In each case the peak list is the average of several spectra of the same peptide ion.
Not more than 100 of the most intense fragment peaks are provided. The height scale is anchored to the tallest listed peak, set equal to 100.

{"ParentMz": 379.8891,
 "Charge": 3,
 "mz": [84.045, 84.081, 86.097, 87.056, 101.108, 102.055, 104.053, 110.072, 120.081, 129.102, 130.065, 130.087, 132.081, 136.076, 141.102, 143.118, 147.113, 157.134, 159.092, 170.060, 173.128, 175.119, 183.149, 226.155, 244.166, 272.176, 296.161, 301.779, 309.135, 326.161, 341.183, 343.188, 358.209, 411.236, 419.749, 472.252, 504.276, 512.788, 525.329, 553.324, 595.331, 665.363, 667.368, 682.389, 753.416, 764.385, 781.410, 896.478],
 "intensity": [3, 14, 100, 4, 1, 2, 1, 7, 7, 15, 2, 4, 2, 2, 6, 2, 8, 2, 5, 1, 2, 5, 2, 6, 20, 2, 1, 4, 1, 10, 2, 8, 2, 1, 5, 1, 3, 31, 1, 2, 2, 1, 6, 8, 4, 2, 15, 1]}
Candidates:
* IWRPLNNPK (0.99)
Theoretical neutral mass: 1136.6455 Da | Bonds covered: 8 of 8 | Protein match: Glucans biosynthesis protein G (mdoG, P33136) | Location: 287-295 | Species: Escherichia coli | Stretches of unproven order: none
Marked peaks: 84.081 is imm. K-NH3, 86.097 is imm. L/I, 87.056 is imm. N, 101.108 is imm. K, 129.102 is y1-H2O, 130.087 is y1-NH3, 147.113 is y1, 159.092 is imm. W, 226.155 is y2-H2O, 244.166 is y2, 272.176 is a2, 341.183 is y3-NH3, 343.188 is internal-WR, 358.209 is y3, 411.236 is y7-NH3++, 419.749 is y7++, 472.252 is y4, 504.276 is y8-NH3++, 512.788 is y8++, 525.329 is a4, 553.324 is b4, 665.363 is y6-NH3, 682.389 is y6

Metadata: Sampled organism(s): Escherichia coli. Ion dissociation was performed by HCD.